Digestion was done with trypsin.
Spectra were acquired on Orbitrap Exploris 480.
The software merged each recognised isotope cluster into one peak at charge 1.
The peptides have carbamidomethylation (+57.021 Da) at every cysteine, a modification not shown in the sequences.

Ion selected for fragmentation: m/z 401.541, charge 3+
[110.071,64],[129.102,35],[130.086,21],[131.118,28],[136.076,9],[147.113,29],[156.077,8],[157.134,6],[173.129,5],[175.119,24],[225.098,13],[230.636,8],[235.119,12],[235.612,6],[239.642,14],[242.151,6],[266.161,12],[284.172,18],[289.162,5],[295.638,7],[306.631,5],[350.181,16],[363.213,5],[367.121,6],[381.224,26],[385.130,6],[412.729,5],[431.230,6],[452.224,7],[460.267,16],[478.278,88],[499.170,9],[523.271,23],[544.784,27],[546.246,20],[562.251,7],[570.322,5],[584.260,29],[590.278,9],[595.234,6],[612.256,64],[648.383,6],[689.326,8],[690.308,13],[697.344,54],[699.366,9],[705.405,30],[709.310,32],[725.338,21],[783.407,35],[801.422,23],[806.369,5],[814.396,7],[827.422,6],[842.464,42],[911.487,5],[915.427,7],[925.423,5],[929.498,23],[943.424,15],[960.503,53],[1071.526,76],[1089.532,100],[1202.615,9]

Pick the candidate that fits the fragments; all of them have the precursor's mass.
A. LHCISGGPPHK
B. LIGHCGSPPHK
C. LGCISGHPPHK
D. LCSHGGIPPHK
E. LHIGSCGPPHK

Candidate D, LCSHGGIPPHK. Per candidate, the matched b and y ions number 7 for A, 7 for B, 7 for C, 13 for D and 7 for E.

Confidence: 0.99
What each peak is:
- 147.113: y1
- 284.172: y2
- 381.224: y3
- 478.278: y4
- 239.642: y4²⁺
- 648.383: y6
- 705.405: y7
- 842.464: y8
- 929.498: y9
- 1089.532: y10
- 612.256: b6
- 306.631: b6²⁺
- 725.338: b7
- 129.102: y1-H2O
- 130.086: y1-NH3
- 266.161: y2-H2O
- 363.213: y3-H2O
- 460.267: y4-H2O
- 911.487: y9-H2O
- 584.260: a6
- 697.344: a7
- 1202.615: parent
- 225.098: internal SH
- 235.119: internal PH
- 367.121: internal CSH-H2O
- 385.130: internal CSH
- 110.071: imm H